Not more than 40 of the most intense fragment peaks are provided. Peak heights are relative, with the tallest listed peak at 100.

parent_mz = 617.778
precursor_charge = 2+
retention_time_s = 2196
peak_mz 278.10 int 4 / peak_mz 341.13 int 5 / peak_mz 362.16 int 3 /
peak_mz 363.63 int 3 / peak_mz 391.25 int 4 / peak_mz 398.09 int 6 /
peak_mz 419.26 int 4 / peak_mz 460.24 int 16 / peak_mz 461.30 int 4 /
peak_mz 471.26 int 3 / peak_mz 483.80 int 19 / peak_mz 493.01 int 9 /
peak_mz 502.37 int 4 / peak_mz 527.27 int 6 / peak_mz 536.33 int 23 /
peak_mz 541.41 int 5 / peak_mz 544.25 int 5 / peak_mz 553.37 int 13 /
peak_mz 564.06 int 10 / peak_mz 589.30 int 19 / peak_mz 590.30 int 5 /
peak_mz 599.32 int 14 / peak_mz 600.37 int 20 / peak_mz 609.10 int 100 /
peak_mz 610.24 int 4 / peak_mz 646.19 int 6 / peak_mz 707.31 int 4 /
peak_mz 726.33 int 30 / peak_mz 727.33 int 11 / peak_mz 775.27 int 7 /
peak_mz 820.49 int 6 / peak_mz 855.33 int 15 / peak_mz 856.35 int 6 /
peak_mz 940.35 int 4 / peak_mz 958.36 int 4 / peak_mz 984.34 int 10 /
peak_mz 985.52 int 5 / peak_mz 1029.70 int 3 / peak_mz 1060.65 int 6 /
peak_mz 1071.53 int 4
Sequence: YSEEHEWVR
Estimated confidence: 99%
Modified residues: none
Formula: C55H75N15O18
Calculated monoisotopic mass: 1233.5415 Da
Share of listed intensity explained: 69%
Backbone bonds with an ion: 6 of 8
Species: Thermaerobacillus caldiproteolyticus
Measured neutral mass: 1233.541 Da
Order taken from the database: W7-R9
Annotation: 362.16 = b3-H2O; 363.63 = y5(2+); 460.24 = y3; 461.30 = y3 isotope; 483.80 = y7-H2O(2+); 493.01 = y7(2+); 536.33 = y8(2+); 589.30 = y4; 590.30 = y4 isotope; 609.10 = prec-H2O(2+); 646.19 = b5; 726.33 = y5; 727.33 = y5 isotope; 775.27 = b6; 855.33 = y6; 856.35 = y6 isotope; 984.34 = y7; 985.52 = y7 isotope; 1071.53 = y8

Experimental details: The sample originates from Thermaerobacillus caldiproteolyticus. Sample details: strain: 1A02591; material: culture supernatant (secretome); medium: casein medium (0.3% casein, 0.2% yeast extract, artificial seawater, pH 7.5); time: 12 h growth at 55°C; extract: TCA/acetone precipitated proteins, trypsin digest; genome: JAEILW000000000. The enzyme used for digestion was trypsin. Recorded with CID fragmentation (instrument: LTQ Orbitrap Elite). Fragment masses are of low resolution, good to about 0.5 m/z.